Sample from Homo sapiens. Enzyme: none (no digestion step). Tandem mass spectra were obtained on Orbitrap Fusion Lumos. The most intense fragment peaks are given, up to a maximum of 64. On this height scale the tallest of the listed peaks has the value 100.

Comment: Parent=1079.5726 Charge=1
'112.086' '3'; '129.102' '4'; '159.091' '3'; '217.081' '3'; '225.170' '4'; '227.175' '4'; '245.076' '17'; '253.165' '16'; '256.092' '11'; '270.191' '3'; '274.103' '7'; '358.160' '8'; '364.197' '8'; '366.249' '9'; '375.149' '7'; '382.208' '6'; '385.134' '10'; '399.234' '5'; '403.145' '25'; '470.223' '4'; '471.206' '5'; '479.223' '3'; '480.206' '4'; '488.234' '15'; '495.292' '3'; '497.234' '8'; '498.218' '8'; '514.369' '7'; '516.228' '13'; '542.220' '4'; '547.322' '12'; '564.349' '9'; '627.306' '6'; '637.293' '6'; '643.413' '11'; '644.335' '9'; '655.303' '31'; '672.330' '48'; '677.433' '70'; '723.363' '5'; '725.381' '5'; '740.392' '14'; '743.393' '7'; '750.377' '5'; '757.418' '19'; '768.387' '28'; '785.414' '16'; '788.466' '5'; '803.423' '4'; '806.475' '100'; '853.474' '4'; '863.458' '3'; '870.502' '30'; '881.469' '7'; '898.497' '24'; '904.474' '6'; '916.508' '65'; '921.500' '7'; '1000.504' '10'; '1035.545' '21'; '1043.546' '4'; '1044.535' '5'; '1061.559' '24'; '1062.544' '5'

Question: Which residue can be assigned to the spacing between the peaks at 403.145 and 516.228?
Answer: The gap comes to 113.083. The residue that fits is leucine or isoleucine (L/I), residue mass 113.084.

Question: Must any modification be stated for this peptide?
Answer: No.

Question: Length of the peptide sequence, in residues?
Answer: The peptide has 9 residues.

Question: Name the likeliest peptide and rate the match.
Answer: GTDELRLLY [almost certain]

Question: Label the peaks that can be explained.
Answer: y4 (564.349), y5 (677.433), y6 (806.475), y7 (921.500), b3 (274.103), b4 (403.145), b5 (516.228), b6 (672.330), b7 (785.414), b8 (898.497), y4-NH3 (547.322), y6-H2O (788.466), y7-NH3 (904.474), b4-H2O (385.134), b5-H2O (498.218), b6-NH3 (655.303), b7-NH3 (768.387), b8-NH3 (881.469), a4 (375.149), a5 (488.234), a6 (644.335), a7 (757.418), a8 (870.502), prec-H2O (1061.559), prec-NH3 (1062.544), int TD (217.081), int LL (227.175), int DE (245.076), int LR (270.191), int DEL (358.160), int ELR (399.234), R-NH3 immonium (112.086)